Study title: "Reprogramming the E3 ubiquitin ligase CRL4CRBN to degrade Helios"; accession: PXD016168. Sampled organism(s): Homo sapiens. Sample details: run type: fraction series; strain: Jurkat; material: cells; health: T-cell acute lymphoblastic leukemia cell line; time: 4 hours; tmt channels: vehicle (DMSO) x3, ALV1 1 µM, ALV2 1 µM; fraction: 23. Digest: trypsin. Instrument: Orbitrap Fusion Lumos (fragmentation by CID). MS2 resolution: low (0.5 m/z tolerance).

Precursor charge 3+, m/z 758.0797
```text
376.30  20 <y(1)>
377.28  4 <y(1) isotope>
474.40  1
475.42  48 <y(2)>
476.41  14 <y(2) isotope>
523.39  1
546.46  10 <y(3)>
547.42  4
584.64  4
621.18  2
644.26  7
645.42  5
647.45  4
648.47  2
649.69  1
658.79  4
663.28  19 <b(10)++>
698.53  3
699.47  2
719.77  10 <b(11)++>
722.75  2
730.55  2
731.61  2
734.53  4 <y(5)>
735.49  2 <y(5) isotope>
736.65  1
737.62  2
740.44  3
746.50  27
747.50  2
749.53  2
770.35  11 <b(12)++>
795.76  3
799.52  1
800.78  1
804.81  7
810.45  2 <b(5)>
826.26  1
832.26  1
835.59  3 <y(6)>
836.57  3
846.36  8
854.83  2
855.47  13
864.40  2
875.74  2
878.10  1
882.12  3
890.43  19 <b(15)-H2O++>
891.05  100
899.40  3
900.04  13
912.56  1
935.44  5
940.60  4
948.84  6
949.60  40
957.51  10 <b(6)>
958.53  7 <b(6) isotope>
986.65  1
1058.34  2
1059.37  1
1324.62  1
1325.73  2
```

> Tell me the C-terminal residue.
Lysine (K)

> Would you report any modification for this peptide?
Yes, namely a TMT 6/10/11-plex tag on the N-terminus and a TMT 6/10/11-plex tag on K17.

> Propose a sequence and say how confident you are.
- [+229.1629]-NESSYFPGNVLTSTAVK[+229.1629], 0.99

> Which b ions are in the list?
b5, b6, b10, b11 and b12.